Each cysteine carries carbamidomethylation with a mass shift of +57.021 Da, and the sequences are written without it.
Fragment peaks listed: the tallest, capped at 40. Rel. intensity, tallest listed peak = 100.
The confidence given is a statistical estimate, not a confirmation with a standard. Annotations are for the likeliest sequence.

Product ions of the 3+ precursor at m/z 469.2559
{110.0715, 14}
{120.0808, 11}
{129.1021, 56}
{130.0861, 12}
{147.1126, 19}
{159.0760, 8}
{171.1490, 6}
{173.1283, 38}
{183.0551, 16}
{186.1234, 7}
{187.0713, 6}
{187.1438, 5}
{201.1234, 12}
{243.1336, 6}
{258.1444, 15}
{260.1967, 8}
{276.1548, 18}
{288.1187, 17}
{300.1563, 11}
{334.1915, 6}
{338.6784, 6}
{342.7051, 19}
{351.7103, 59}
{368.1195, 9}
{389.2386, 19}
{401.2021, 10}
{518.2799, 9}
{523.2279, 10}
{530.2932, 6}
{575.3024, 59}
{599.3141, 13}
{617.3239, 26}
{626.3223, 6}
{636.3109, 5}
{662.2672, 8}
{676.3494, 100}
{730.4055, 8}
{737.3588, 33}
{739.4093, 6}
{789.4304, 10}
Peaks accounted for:
y(1)+ +K 147.1126
y(2)+ +E 276.1548
y(3)+ +L 389.2386
y(4)+ +E 518.2799
y(5)+ +G 575.3024
y(6)+ +T 676.3494
y(6)++ 338.6784
y(7)+ +I 789.4304
b(2)+ +GK 186.1234
b(5)+ +KDT 530.2932
b(6)+ +S 617.3239
b(7)+ +I 730.4055
y(1)-H2O+ 129.1021
y(1)-NH3+ 130.0861
y(2)-H2O+ 258.1444
b(6)-H2O+ 599.3141
int(TG) 159.0760
int(SI-CO) 173.1283
int(GE) 187.0713
int(SI) 201.1234
int(EL) 243.1336
int(TGE) 288.1187
int(GEL) 300.1563
int(ITGE) 401.2021
Call: GKKDTSITGELEK (0.99)
Error: -0.1 ppm | Share of listed intensity explained: 69% | Bonds covered: 9 of 12 | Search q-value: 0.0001

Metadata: The sample was taken from Homo sapiens. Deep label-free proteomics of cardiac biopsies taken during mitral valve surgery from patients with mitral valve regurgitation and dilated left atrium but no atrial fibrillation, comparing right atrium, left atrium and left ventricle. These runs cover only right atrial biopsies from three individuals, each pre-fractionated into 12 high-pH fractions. Experimental condition: material: right atrium biopsy; clinical group: mitral valve regurgitation; fraction: 12. Cleaved with trypsin. Spectra were recorded on Q Exactive using HCD fragmentation.